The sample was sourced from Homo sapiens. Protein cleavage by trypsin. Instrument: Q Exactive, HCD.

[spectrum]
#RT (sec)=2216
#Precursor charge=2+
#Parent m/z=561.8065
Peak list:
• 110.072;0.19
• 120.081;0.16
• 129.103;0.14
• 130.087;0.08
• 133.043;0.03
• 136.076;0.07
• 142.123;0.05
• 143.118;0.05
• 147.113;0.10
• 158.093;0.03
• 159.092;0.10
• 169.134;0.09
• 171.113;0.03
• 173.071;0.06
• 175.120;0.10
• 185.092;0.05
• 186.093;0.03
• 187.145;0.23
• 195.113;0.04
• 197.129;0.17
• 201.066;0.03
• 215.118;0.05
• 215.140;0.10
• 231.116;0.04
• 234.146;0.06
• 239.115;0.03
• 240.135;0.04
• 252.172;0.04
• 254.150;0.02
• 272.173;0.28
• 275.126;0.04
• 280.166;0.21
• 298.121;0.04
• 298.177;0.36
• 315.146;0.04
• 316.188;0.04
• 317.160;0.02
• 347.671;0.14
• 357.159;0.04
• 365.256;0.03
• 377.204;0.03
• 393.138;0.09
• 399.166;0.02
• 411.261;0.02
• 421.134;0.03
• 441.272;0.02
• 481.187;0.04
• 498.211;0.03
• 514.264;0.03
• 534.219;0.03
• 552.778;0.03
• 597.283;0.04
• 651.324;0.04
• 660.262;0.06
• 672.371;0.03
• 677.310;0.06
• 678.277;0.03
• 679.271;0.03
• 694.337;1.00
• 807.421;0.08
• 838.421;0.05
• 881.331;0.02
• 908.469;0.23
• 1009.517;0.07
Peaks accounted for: 175.12 [y1 +R] | 498.21 [y3 +C[Carbamidomethyl]Y] | 597.28 [y4 +V] | 694.34 [y5 +P] | 347.67 [y5²⁺] | 807.42 [y6 +I] | 908.47 [y7 +T] | 1009.52 [y8 +T] | 215.14 [b2 +IT] | 316.19 [b3 +T] | 158.09 [y1-NH3] | 481.19 [y3-NH3] | 677.31 [y5-NH3] | 197.13 [b2-H2O] | 298.18 [b3-H2O] | 411.26 [b4-H2O] | 187.15 [a2] | 357.16 [PVC[Carbamidomethyl] internal] | 133.04 [imm. C(cam)] | 136.08 [imm. Y]
ID: ITTIPVC[Carbamidomethyl]YR
Estimated probability: 99%
Calculated mass: 1121.5903 Da
Precursor error: +7.2 ppm
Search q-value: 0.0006
From protein: DISP complex protein LRCH3 (LRCH3, Q96II8)
Location: 230-238
Species: Homo sapiens
Residues whose order the peaks leave open: C7-Y8